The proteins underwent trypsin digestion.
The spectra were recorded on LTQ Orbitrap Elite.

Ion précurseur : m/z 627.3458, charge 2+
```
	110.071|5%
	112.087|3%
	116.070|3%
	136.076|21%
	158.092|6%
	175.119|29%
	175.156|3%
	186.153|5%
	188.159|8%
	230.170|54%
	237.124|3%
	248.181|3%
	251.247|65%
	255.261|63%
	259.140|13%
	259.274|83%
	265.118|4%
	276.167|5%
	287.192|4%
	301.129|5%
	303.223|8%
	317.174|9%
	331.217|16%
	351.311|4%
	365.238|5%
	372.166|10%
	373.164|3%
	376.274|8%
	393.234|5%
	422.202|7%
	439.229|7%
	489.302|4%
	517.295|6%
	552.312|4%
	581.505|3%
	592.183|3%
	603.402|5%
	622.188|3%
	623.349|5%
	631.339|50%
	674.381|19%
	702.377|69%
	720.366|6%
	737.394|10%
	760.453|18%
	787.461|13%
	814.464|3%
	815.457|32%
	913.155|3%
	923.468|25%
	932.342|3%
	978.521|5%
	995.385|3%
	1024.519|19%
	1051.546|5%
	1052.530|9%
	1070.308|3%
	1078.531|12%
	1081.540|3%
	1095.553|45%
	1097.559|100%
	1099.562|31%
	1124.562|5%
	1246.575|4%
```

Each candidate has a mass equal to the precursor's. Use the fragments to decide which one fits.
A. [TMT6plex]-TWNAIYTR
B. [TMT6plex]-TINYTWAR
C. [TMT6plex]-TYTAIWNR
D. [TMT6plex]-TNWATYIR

The answer is [TMT6plex]-TWNAIYTR, option A. Matched b and y ions by option: 13 for A, 3 for B, 3 for C and 7 for D.

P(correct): 99%
Peak assignments: 112.087 Imm-R-17, 136.076 Imm-Y, 158.092 y1-17, 175.119 y1, 230.170 whole tag, 259.140 y2-17, 276.167 y2, 303.223 a1, 331.217 b1, 372.166 int(WNA), 422.202 y3-17, 439.229 y3, 489.302 a2, 517.295 b2, 552.312 y4, 623.349 y5, 631.339 b3, 674.381 a4, 702.377 b4, 720.366 y6-17, 737.394 y6, 787.461 a5, 815.457 b5, 923.468 y7, 978.521 b6